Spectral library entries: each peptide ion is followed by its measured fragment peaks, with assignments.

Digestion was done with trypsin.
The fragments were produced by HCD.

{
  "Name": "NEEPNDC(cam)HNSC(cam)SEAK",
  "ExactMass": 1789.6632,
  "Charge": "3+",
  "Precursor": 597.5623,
  "msms": [[129.102, 0.13, "y(1)-H2O"], [147.113, 0.18, "y(1)"], [155.368, 0.09], [157.061, 0.11], [181.061, 0.10], [199.072, 0.10], [205.933, 0.10], [216.098, 0.46, "a(2)"], [218.151, 0.39, "y(2)"], [226.083, 0.16, "b(2)-H2O"], [244.094, 0.44, "b(2)"], [248.940, 0.10], [339.083, 0.15], [373.138, 0.17, "b(3)"], [452.963, 0.15], [526.083, 0.13], [547.215, 0.21], [661.249, 0.23, "y(11) 2+"], [662.117, 0.15], [666.734, 0.15], [681.285, 0.29, "y(6)"], [709.771, 1.00, "y(12) 2+"], [765.290, 0.20, "y(13)-H2O 2+"], [772.069, 0.16], [795.331, 0.17, "y(7)"], [831.279, 0.16], [843.814, 0.19], [848.924, 0.15]]
}
Confidence: 0.99

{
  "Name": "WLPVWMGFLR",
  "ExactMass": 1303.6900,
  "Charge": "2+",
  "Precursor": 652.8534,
  "msms": [[92.136, 0.05], [92.384, 0.03], [101.071, 0.14], [102.055, 0.12], [103.055, 0.04], [104.053, 0.11, "immonium M"], [110.072, 0.05], [111.726, 0.05], [111.837, 0.04], [120.081, 0.63, "immonium F"], [124.227, 0.03], [129.067, 0.04], [129.103, 0.10], [130.065, 0.25], [130.087, 0.06], [131.118, 0.05], [132.081, 0.06], [135.435, 0.03], [136.076, 0.34], [143.118, 0.08], [144.081, 0.08], [147.113, 0.14], [149.073, 0.03], [157.134, 0.06], [158.093, 0.04, "y(1)-NH3"], [159.078, 0.07], [159.091, 0.38, "immonium W"], [169.098, 0.05], [169.134, 0.75], [169.148, 0.05], [170.060, 0.03], [171.113, 0.09], [172.842, 0.04], [173.129, 0.07], [175.119, 0.27, "y(1)"], [183.113, 0.05], [183.149, 0.25], [187.071, 0.07], [187.087, 0.14], [187.145, 0.16], [197.129, 0.39], [199.182, 0.05], [200.143, 0.29], [201.124, 0.05], [210.128, 0.03], [211.144, 0.12], [213.159, 0.05], [214.117, 0.04], [215.140, 0.18], [219.115, 0.04], [221.128, 0.04], [227.154, 0.11], [228.133, 0.04], [229.118, 0.11], [233.167, 0.07], [235.108, 0.05], [243.134, 0.09], [255.149, 0.43], [258.146, 0.06], [261.159, 0.09], [271.177, 0.08, "y(2)-NH3"], [272.176, 0.73, "a(2)"], [283.145, 0.08], [300.170, 0.12, "b(2)"], [318.127, 0.04], [346.208, 0.04], [357.249, 0.14], [375.202, 0.08], [383.206, 0.17, "PVW internal"], [387.272, 0.15], [390.200, 0.06], [392.177, 0.04], [428.287, 0.07], [450.246, 0.05], [492.297, 0.19, "y(4)"], [500.356, 0.14], [503.273, 0.08, "y(8) 2+"], [504.270, 0.06], [623.334, 0.23, "y(5)"], [694.371, 0.05], [749.354, 0.04], [760.428, 0.05], [799.443, 0.06], [809.413, 0.91, "y(6)"], [824.434, 0.05], [890.486, 0.05], [908.476, 0.16, "y(7)"], [913.548, 0.05], [1005.323, 0.06], [1005.531, 1.00, "y(8)"], [1026.645, 0.06], [1308.737, 0.04]]
}
Confidence: 0.99

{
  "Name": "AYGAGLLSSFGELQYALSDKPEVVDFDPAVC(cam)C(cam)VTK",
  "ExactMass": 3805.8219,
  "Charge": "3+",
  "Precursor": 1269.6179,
  "msms": [[271.176, 0.07], [275.176, 0.07], [292.129, 0.21, "b(3)"], [299.172, 0.08, "GAGL internal"], [303.170, 0.04], [318.144, 0.03], [326.174, 0.03], [335.174, 0.04, "a(4)"], [342.213, 0.04], [360.192, 0.05], [363.166, 0.04, "b(4)"], [370.208, 0.08], [375.167, 0.05, "y(6)-NH3 2+"], [384.260, 0.05], [389.221, 0.03], [392.192, 0.06, "a(5)"], [412.254, 0.04], [417.214, 0.07], [420.136, 0.03, "VC(cam)C(cam) internal"], [420.189, 0.07, "b(5)"], [421.182, 0.03], [431.230, 0.07], [434.242, 0.06], [483.291, 0.05], [488.250, 0.10], [505.277, 0.24, "a(6)"], [507.258, 0.09, "y(4)"], [515.267, 0.05, "b(6)-H2O"], [533.272, 0.22, "b(6)"], [534.268, 0.07], [601.337, 0.06], [603.283, 0.03], [618.359, 0.10, "a(7)"], [621.295, 0.03], [628.352, 0.07, "b(7)-H2O"], [629.343, 0.04], [645.286, 0.04], [646.358, 0.10, "b(7)"], [662.324, 0.04], [667.289, 0.27, "y(5)"], [678.344, 0.03], [687.309, 0.04], [716.368, 0.05], [733.391, 0.05, "b(8)"], [749.354, 0.05], [766.359, 0.07, "y(6)"], [802.385, 0.04], [837.402, 0.05, "y(7)"], [862.435, 0.03], [932.451, 0.06, "y(16) 2+"], [934.450, 1.00, "y(8)"], [1033.478, 0.05, "y(18) 2+"], [1049.475, 0.09, "y(9)"], [1050.464, 0.06], [1125.540, 0.08, "y(20) 2+"], [1192.636, 0.04], [1196.553, 0.20, "y(10)"], [1207.075, 0.06, "y(21) 2+"], [1207.599, 0.06], [1263.944, 0.03, "precursor-NH3 3+"], [1272.111, 0.05], [1311.581, 0.12, "y(11)"], [1327.646, 0.04, "y(23) 2+"], [1328.147, 0.09, "y(23) 2+ isotope"], [1392.152, 0.04, "y(24) 2+"], [1410.639, 0.07, "y(12)"], [1411.644, 0.08, "y(12) isotope"], [1420.681, 0.09, "y(25) 2+"], [1480.696, 0.04], [1494.221, 0.08, "y(26) 2+"], [1509.687, 0.06, "y(13)"], [1510.728, 0.06], [1537.721, 0.09, "y(27) 2+"], [1538.248, 0.21], [1538.707, 0.18], [1540.280, 0.04], [1572.727, 0.07, "y(28)-NH3 2+"], [1581.247, 0.25, "y(28) 2+"], [1628.791, 0.05, "b(16)"], [1637.778, 0.18, "y(29) 2+"], [1639.727, 0.05], [1695.311, 0.05], [1720.860, 0.04], [1723.348, 0.06], [1735.807, 0.28, "y(15)"], [1736.800, 0.33, "y(15) isotope"], [1779.846, 0.05], [1863.885, 0.07, "y(16)"], [1864.917, 0.07], [1906.898, 0.05], [2054.013, 0.06, "b(20)-H2O"], [2054.987, 0.05, "b(20)-NH3"], [2065.978, 0.05, "y(18)"], [2116.674, 0.04], [2140.978, 0.07], [2228.058, 0.05], [2230.026, 0.05], [2251.107, 0.05], [2342.171, 0.05], [2471.851, 0.05]]
}
Confidence: 0.99

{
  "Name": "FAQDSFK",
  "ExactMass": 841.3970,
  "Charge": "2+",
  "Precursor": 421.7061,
  "msms": [[60.045, 0.02, "immonium S"], [70.066, 0.05], [72.081, 0.02], [74.061, 0.01], [84.045, 0.04, "immonium Q-NH3"], [84.081, 0.04, "immonium K-NH3"], [86.097, 0.07], [89.072, 0.01], [101.071, 0.06, "immonium Q"], [102.055, 0.10], [110.072, 0.05], [120.081, 1.00, "immonium F"], [129.102, 0.07, "y(1)-H2O"], [130.086, 0.05, "y(1)-NH3"], [147.113, 0.10, "y(1)"], [155.082, 0.05], [173.092, 0.18], [175.119, 0.02], [183.150, 0.01], [189.087, 0.03], [191.118, 0.20, "a(2)"], [195.088, 0.04], [197.128, 0.01], [200.103, 0.02, "AQ internal"], [201.087, 0.05], [207.113, 0.01], [211.144, 0.01], [217.082, 0.03], [219.113, 0.05, "b(2)"], [227.066, 0.01], [244.093, 0.02, "QD internal"], [260.197, 0.04], [268.165, 0.02], [270.108, 0.03], [276.170, 0.01, "y(2)-H2O"], [291.120, 0.06], [294.182, 0.04, "y(2)"], [303.648, 0.01, "y(5)-H2O 2+"], [309.130, 0.08], [313.114, 0.01, "QDS-H2O internal"], [315.130, 0.01, "AQD internal"], [331.123, 0.01, "QDS internal"], [355.197, 0.02], [381.212, 0.06, "y(3)"], [383.189, 0.02], [394.220, 0.04], [466.230, 0.01], [470.336, 0.01], [496.237, 0.04, "y(4)"], [527.354, 0.04], [606.287, 0.03, "y(5)-H2O"], [607.274, 0.06, "y(5)-NH3"], [618.324, 0.01], [624.297, 0.07, "y(5)"], [626.425, 0.01], [642.382, 0.07], [678.313, 0.01, "y(6)-NH3"], [695.335, 0.13, "y(6)"]]
}
Confidence: 0.99

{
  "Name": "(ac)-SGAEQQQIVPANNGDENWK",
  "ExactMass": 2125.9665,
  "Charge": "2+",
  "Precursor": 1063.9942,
  "msms": [[147.113, 0.02, "y(1)"], [169.061, 0.07, "b(2)-H2O"], [186.075, 0.03], [187.071, 0.06, "b(2)"], [201.086, 0.02, "AE internal"], [204.087, 0.05], [212.103, 0.02], [230.114, 0.06, "a(3)"], [239.115, 0.03], [240.098, 0.21, "b(3)-H2O"], [244.092, 0.02, "EN internal"], [257.124, 0.15, "QQ internal"], [258.108, 0.38, "b(3)"], [258.133, 0.03], [325.187, 0.03], [333.193, 0.03, "y(2)"], [351.130, 0.04], [352.199, 0.03], [353.183, 0.05], [367.173, 0.04], [368.156, 0.14, "EQQ-H2O internal"], [369.138, 0.07, "b(4)-H2O"], [370.208, 0.05, "QQI internal"], [385.183, 0.10, "QQQ internal"], [386.167, 0.11, "EQQ internal"], [387.151, 0.21, "b(4)"], [397.183, 0.02, "PANN internal"], [404.178, 0.04], [436.219, 0.03], [447.235, 0.05, "y(3)"], [451.272, 0.02], [452.254, 0.02], [479.187, 0.04], [481.243, 0.04], [482.237, 0.02], [496.217, 0.04], [497.199, 0.09, "b(5)-H2O"], [498.271, 0.03, "QQQI internal"], [514.226, 0.08, "EQQQ internal"], [515.209, 0.13, "b(5)"], [532.238, 0.03], [552.208, 0.03], [558.267, 0.04, "y(4)-H2O"], [569.233, 0.08, "PANNGD internal"], [576.280, 0.07, "y(4)"], [609.301, 0.02], [610.289, 0.02], [625.259, 0.05, "b(6)-H2O"], [626.255, 0.04], [642.287, 0.05], [643.270, 0.21, "b(6)"], [660.294, 0.03], [681.248, 0.03], [691.305, 0.02, "y(5)"], [698.280, 0.03], [736.291, 0.02], [748.324, 0.07, "y(6)"], [753.312, 0.04, "b(7)-H2O"], [754.309, 0.05], [771.326, 0.24, "b(7)"], [795.291, 0.03], [808.345, 0.03], [812.317, 0.05], [813.301, 0.03], [845.348, 0.02, "y(7)-NH3"], [862.367, 0.06, "y(7)"], [866.412, 0.02], [867.387, 0.06, "b(8)-NH3"], [873.446, 0.04], [884.414, 0.19, "b(8)"], [942.393, 0.02], [959.393, 0.03, "y(8)-NH3"], [970.396, 0.02], [971.398, 0.03], [974.498, 0.03], [976.405, 0.08, "y(8)"], [977.423, 0.05], [981.377, 0.04], [998.397, 0.04], [1047.450, 0.04, "y(9)"], [1048.469, 0.04], [1109.466, 0.02], [1110.463, 0.03], [1126.488, 0.06, "y(10)-H2O"], [1127.475, 0.16, "y(10)-NH3"], [1144.503, 1.00, "y(10)"], [1144.766, 0.03], [1147.530, 0.03], [1226.543, 0.03, "y(11)-NH3"], [1243.569, 0.27, "y(11)"], [1326.637, 0.05], [1356.647, 0.08, "y(12)"], [1357.652, 0.08, "y(12) isotope"], [1467.703, 0.05], [1485.716, 0.03], [1577.729, 0.04], [1595.746, 0.03, "y(14)-NH3"], [1596.725, 0.02], [1611.749, 0.02], [1612.770, 0.03, "y(14)"]]
}
Confidence: 0.99

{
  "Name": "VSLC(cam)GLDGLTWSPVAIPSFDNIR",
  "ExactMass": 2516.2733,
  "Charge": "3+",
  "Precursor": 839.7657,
  "msms": [[173.093, 0.01], [175.120, 0.10, "y(1)"], [183.150, 0.05, "IP-CO internal"], [185.092, 0.02, "SP internal"], [187.144, 0.03, "LT-CO internal"], [192.094, 0.02], [197.129, 0.12, "PV internal"], [199.181, 0.02], [201.124, 0.03, "SL internal"], [211.144, 0.04, "IP internal"], [215.140, 0.03, "LT internal"], [216.098, 0.02], [223.108, 0.02], [229.119, 0.02, "LD internal"], [230.114, 0.03], [263.778, 0.02], [268.166, 0.20, "PVA internal"], [277.118, 0.02], [282.179, 0.02, "b(3)-H2O"], [284.162, 0.03, "SPV internal"], [286.142, 0.03, "GLD internal"], [287.136, 0.03], [325.189, 0.02], [352.924, 0.02], [353.255, 0.02], [355.197, 0.07, "SPVA internal"], [363.185, 0.02], [381.252, 0.03, "PVAI internal"], [385.222, 0.04, "y(3)-NH3"], [402.248, 0.11, "y(3)"], [406.158, 0.02], [424.717, 0.15, "y(7) 2+"], [456.245, 0.02], [458.245, 0.03, "GLTW internal"], [460.225, 0.02, "b(4)"], [502.530, 0.02], [505.249, 0.03], [516.795, 0.03], [524.771, 0.02], [561.223, 0.03], [649.312, 0.03], [664.340, 0.05, "y(5)"], [687.311, 0.02], [689.352, 0.03], [733.315, 0.03], [745.363, 0.03, "b(7)"], [751.371, 0.11, "y(6)"], [759.414, 0.04], [796.376, 0.06], [827.384, 0.03], [829.459, 0.03], [830.434, 0.04], [832.392, 0.05], [847.461, 0.04], [848.426, 1.00, "y(7)"], [909.445, 0.03], [918.494, 0.05], [945.474, 0.05], [961.510, 0.12, "y(8)"], [998.514, 0.05, "b(10)-H2O"], [1031.589, 0.07], [1032.557, 0.18, "y(9)"], [1034.549, 0.05], [1105.574, 0.06], [1131.624, 0.05, "y(10)"], [1142.552, 0.06], [1162.598, 0.04], [1228.662, 0.19, "y(11)"], [1229.682, 0.10], [1256.654, 0.07], [1266.620, 0.04], [1271.623, 0.05, "b(12)-H2O"], [1276.643, 0.05], [1277.656, 0.06], [1290.628, 0.05], [1315.722, 0.04, "y(12)"], [1486.765, 0.04]]
}
Confidence: 0.99